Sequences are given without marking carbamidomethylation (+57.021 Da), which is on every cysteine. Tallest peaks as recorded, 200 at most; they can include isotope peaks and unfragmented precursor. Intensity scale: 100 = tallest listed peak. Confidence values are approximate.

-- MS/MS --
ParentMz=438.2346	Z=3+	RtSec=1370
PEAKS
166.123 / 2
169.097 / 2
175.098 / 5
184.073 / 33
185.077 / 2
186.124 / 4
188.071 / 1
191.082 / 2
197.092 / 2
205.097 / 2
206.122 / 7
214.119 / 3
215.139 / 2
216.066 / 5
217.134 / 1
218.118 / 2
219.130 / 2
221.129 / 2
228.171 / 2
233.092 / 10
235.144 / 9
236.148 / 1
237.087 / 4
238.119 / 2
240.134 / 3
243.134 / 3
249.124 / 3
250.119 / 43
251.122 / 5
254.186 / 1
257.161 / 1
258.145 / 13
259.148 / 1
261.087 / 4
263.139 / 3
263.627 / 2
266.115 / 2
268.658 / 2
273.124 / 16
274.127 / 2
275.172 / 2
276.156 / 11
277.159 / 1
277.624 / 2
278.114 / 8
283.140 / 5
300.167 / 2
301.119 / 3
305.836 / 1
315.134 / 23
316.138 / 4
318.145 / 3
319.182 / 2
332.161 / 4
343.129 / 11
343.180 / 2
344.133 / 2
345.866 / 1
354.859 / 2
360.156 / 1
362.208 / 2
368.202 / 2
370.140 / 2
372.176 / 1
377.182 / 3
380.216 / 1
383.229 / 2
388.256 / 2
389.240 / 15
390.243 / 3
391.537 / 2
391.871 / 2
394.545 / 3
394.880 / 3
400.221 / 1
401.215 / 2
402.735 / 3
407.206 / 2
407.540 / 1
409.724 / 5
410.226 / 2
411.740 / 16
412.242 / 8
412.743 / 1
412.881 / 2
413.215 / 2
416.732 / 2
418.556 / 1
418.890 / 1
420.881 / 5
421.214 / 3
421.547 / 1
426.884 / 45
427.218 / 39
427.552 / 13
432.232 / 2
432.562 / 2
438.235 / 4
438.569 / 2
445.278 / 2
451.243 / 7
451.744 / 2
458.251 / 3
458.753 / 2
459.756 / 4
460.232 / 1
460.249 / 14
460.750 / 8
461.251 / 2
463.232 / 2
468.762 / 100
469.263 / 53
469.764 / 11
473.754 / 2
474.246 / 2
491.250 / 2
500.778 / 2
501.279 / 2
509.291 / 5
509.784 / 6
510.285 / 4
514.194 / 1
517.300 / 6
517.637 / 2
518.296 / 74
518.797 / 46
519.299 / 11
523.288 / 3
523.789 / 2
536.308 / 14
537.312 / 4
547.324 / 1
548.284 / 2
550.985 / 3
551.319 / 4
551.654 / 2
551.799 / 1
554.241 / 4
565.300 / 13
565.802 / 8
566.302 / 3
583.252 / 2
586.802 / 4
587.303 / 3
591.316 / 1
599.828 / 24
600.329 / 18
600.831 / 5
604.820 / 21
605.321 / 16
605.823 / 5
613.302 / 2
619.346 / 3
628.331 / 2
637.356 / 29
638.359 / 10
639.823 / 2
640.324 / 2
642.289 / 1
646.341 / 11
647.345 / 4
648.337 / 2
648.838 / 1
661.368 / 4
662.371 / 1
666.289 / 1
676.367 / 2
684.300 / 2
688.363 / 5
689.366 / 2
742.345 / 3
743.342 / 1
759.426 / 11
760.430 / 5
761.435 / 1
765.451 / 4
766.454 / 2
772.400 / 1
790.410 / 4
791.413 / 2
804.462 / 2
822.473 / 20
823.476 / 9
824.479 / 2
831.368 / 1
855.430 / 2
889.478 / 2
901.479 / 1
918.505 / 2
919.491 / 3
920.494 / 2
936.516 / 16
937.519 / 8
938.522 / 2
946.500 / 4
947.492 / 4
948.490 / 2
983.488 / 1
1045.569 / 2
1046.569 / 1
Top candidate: NYVNGKTFLEK
Confidence in the match: 0.99
Mods: none | Formula: C60H93N15O18 | Explained intensity: 57% | Bond coverage: 9 of 10 | Source protein: Proteasome subunit alpha type-2 (PSMA2, P25787) | Residues: 166-176 | Species: Homo sapiens | Observed mass: 1311.682 Da | Order taken from the database: E10-K11
Fragment annotation:
186.12: int(GK)
214.12: int(VN)
215.14: int(LE-CO)
221.13: int(TF-CO)
235.14: int(YV-CO)
236.15: int(YV-CO) isotope
243.13: int(LE)
249.12: int(TF)
250.12: a2
251.12: a2 isotope
258.15: y2-H2O
259.15: y2-H2O isotope
261.09: b2-NH3
263.14: int(YV)
268.66: y4++
276.16: y2
277.16: y2 isotope
278.11: b2
300.17: int(NGK)
319.18: y5++
345.87: y9+++
360.16: b3-NH3
362.21: int(TFL)
377.18: b3
383.23: y6++
389.24: y3
390.24: y3 isotope
400.22: y10+++
401.22: int(NGKT)
402.74: y7-H2O++
411.74: y7++
412.24: y7++ isotope
412.74: y7++ 2nd isotope
432.23: p-H2O+++
432.56: p-NH3+++
438.24: p+++
438.57: p+++ isotope
459.76: y8-H2O++
460.25: y8-NH3++
460.75: y8-NH3++ isotope
461.25: y8-NH3++ 2nd isotope
468.76: y8++
469.26: y8++ isotope
469.76: y8++ 2nd isotope
491.25: int(TFLE)
509.29: y9-H2O++
509.78: y9-NH3++
510.29: y9-NH3++ isotope
518.30: y9++
518.80: y9++ isotope
519.30: y9++ 2nd isotope
536.31: y4
537.31: y4 isotope
591.32: y10-NH3++
599.83: y10++
600.33: y10++ isotope
600.83: y10++ 2nd isotope
619.35: y5-H2O
637.36: y5
638.36: y5 isotope
765.45: y6
766.45: y6 isotope
804.46: y7-H2O
822.47: y7
823.48: y7 isotope
824.48: y7 2nd isotope
918.51: y8-H2O
919.49: y8-NH3
920.49: y8-NH3 isotope
936.52: y8
937.52: y8 isotope
938.52: y8 2nd isotope

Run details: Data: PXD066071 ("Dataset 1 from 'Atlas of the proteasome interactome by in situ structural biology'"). This one is from Homo sapiens. Digested with trypsin. For these measurements the instrument was Orbitrap Eclipse.